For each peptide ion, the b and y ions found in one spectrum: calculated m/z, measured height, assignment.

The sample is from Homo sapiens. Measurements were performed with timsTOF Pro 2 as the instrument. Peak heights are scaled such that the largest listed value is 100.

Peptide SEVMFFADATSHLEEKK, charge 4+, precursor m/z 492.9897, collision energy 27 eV
> [435.738, 100] "y7++"
> [486.261, 93] "y8++"
> [316.150, 88] "b3+"
> [614.812, 83] "y11++"
> [688.346, 76] "y12++"
> [275.208, 68] "y2+"
> [447.191, 53] "b4+"
> [812.365, 50] "b7+"
> [870.468, 47] "y7+"
> [217.082, 46] "b2+"
> [579.293, 46] "y10++"
> [533.293, 44] "y4+"
> [521.780, 43] "y9++"
> [594.259, 7] "b5+"

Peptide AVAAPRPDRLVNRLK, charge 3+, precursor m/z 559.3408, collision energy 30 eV
> [467.764, 100] "b9++"
> [753.455, 80] "y13++"
> [524.307, 55] "b10++"
> [416.298, 51] "y3+"
> [449.801, 49] "y7++"
> [555.841, 45] "y9++"
> [530.341, 41] "y4+"
> [633.891, 38] "y10++"
> [507.314, 37] "y8++"
> [742.493, 36] "y6+"
> [934.522, 35] "b9+"
> [717.936, 33] "y12++"
> [778.421, 31] "b8+"
> [682.418, 30] "y11++"
> [629.409, 27] "y5+"
> [663.394, 10] "b7+"

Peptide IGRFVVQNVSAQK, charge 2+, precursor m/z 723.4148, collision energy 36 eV
> [346.208, 100] "y3+"
> [672.419, 74] "b6+"
> [573.351, 74] "b5+"
> [646.352, 61] "y6+"
> [800.478, 61] "b7+"
> [433.241, 47] "y4+"
> [275.171, 45] "y2+"
> [1100.621, 43] "b10+"
> [972.547, 34] "y9+"
> [1171.658, 34] "b11+"
> [914.521, 33] "b8+"
> [1013.589, 33] "b9+"
> [532.309, 32] "y5+"
> [1119.616, 23] "y10+"
> [873.479, 21] "y8+"
> [774.410, 18] "y7+"
> [474.282, 15] "b4+"
> [1299.717, 5] "b12+"

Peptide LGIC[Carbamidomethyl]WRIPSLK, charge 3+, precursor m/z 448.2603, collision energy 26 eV
> [615.345, 100] "y10++"
> [530.292, 87] "y8++"
> [557.366, 86] "y5+"
> [630.307, 86] "b5+"
> [899.546, 70] "y7+"
> [1059.577, 57] "y8+"
> [713.467, 53] "y6+"
> [444.282, 46] "y4+"
> [1083.577, 37] "b9+"
> [586.834, 24] "y9++"

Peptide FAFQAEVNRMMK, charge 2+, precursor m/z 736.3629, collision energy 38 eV
> [978.486, 100] "y8+"
> [907.449, 99] "y7+"
> [494.240, 63] "b4+"
> [565.295, 56] "y4+"
> [1106.545, 53] "y9+"
> [778.406, 48] "y6+"
> [679.338, 46] "y5+"
> [278.153, 41] "y2+"
> [907.431, 32] "b8+"
> [219.113, 30] "b2+"
> [366.181, 30] "b3+"
> [565.277, 30] "b5+"
> [1325.613, 28] "b11+"
> [1253.613, 27] "y10+"
> [409.194, 23] "y3+"
> [694.320, 23] "b6+"
> [793.388, 22] "b7+"
> [1194.572, 17] "b10+"
> [1324.650, 13] "y11+"
> [1063.532, 11] "b9+"

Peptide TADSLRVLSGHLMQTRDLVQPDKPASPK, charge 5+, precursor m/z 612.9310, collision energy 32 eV
> [420.235, 100] "y8++"
> [856.489, 91] "b8+"
> [839.462, 83] "y8+"
> [472.264, 78] "b9++"
> [500.775, 76] "b10++"
> [590.340, 73] "y11++"
> [244.166, 69] "y2+"
> [1047.560, 68] "b19++"
> [331.198, 67] "y3+"
> [840.457, 66] "y15++"
> [962.520, 66] "y17++"
> [742.409, 63] "y7+"
> [1000.542, 62] "b10+"
> [402.235, 60] "y4+"
> [776.428, 60] "y14++"
> [499.287, 59] "y5+"
> [644.336, 53] "b6+"
> [288.119, 49] "b3+"
> [484.264, 46] "y9++"
> [1066.589, 29] "y10+"
> [372.206, 27] "b7++"
> [1137.601, 27] "b11+"
> [905.978, 26] "y16++"
> [1250.685, 24] "b12+"